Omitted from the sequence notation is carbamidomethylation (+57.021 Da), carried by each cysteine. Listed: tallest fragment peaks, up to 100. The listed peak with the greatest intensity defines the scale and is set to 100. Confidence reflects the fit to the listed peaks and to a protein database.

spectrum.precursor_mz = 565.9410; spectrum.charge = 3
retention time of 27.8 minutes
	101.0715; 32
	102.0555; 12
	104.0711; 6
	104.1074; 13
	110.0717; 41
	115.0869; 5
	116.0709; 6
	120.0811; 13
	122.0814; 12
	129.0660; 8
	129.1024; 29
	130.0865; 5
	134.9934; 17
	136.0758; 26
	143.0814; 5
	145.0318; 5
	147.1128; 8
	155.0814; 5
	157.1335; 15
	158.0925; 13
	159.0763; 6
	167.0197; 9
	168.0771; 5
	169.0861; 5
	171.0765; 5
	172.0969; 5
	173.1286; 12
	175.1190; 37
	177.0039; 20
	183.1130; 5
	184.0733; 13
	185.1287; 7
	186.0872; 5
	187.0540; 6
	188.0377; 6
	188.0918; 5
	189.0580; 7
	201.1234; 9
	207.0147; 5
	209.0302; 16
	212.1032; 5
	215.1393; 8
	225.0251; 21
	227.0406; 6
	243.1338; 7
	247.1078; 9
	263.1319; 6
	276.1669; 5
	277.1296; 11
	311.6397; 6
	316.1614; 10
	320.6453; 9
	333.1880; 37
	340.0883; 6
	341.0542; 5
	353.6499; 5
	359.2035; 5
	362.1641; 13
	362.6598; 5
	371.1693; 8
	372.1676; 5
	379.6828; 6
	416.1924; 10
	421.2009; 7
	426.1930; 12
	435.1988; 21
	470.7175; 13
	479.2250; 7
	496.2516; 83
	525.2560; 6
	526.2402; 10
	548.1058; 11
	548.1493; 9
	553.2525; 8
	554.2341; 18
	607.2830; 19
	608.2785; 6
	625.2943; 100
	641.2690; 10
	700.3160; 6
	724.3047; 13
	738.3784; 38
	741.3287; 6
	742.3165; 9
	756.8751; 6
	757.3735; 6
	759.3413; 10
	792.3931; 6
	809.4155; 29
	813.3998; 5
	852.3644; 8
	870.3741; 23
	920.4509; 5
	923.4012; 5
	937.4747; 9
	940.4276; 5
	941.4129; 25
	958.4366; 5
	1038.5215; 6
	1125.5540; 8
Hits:
1. QGTFHSTQAIEYGTR	99%
Chemical formula: C73H110N22O25
Monoisotopic mass: 1694.8012 Da
Bond coverage: 11 of 14
Stretches of unproven order: Q1-G2, T3-H5
Labelled peaks:
101.0715 a1+
102.0555 immonium E
110.0717 immonium H
120.0811 immonium F
136.0758 immonium Y
157.1335 internal AI-CO
158.0925 a2+
159.0763 internal GT
168.0771 b2-H2O+
175.1190 y1+
185.1287 internal AI
186.0872 b2+
215.1393 internal IE-CO
243.1338 internal IE
276.1669 y2+
277.1296 b5-H2O++
316.1614 y3-NH3+
320.6453 b6-H2O++
333.1880 y3+
371.1693 b7-H2O++
372.1676 internal FHS
416.1924 b4-H2O+
435.1988 b8-H2O++
470.7175 b9-H2O++
479.2250 y4-NH3+
496.2516 y4+
553.2525 b5-H2O+
554.2341 b5-NH3+
607.2830 y5-H2O+
625.2943 y5+
641.2690 b6-NH3+
738.3784 y6+
741.3287 b7-H2O+
742.3165 b7-NH3+
759.3413 b7+
792.3931 y7-NH3+
809.4155 y7+
870.3741 b8-NH3+
920.4509 y8-NH3+
937.4747 y8+
940.4276 b9-H2O+
941.4129 b9-NH3+
958.4366 b9+
1038.5215 y9+
1125.5540 y10+

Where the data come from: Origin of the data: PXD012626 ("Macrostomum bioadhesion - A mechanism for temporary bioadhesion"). The sample was taken from Macrostomum lignano. Recorded for this sample: strain: DV1. Proteins were cut into peptides with trypsin. The mass spectrometer used was Q Exactive, with HCD as the fragmentation method.